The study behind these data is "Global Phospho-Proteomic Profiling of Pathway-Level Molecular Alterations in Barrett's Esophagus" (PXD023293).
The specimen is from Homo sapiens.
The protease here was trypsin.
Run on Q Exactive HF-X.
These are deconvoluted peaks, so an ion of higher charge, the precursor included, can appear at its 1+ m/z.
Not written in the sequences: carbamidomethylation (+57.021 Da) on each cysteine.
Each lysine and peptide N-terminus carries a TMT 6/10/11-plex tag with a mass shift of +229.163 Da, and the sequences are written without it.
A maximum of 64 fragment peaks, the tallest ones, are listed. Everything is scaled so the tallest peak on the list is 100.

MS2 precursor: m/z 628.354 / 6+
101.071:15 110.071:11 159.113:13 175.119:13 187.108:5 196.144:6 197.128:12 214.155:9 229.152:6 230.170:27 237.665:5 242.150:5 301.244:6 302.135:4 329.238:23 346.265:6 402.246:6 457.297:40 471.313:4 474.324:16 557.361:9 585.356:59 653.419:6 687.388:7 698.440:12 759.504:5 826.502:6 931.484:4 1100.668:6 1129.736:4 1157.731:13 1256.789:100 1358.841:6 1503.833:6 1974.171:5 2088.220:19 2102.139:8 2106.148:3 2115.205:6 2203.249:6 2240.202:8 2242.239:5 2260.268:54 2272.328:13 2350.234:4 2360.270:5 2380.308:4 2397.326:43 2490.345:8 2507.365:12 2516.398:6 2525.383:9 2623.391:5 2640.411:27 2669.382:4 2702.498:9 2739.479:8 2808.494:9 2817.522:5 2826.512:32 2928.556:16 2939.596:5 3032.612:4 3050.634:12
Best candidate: VQQLQISVDQHGDNLKNTKSEIAELNR
Probability correct: 0.99
Chemical formula: C153[13C]12H277N44[15N]3O52 | Cleavages seen: 18 of 26 | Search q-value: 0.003 | Taxon: Homo sapiens | Observed mass: 3764.080 Da
Ion assignments: 101.071 = Imm-Q, 110.071 = Imm-H, 159.113 = SV-CO internal, 175.119 = y1, 187.108 = SV internal, 214.155 = QL-CO internal, 230.170 = intact tag, 242.150 = QL internal, 301.244 = a1, 302.135 = SVD internal, 329.238 = b1, 402.246 = y3, 457.297 = b2, 557.361 = a3, 585.356 = b3, 698.440 = b4, 826.502 = b5, 931.484 = y8, 1503.833 = y11, 1974.171 = y13, 2088.220 = y14, 2203.249 = y15, 2242.239 = y16-H2O, 2260.268 = y16, 2380.308 = y17-NH3, 2397.326 = y17, 2507.365 = y18-H2O, 2525.383 = y18, 2623.391 = y19-NH3, 2640.411 = y19, 2739.479 = y20, 2808.494 = y21-H2O, 2826.512 = y21, 2939.596 = y22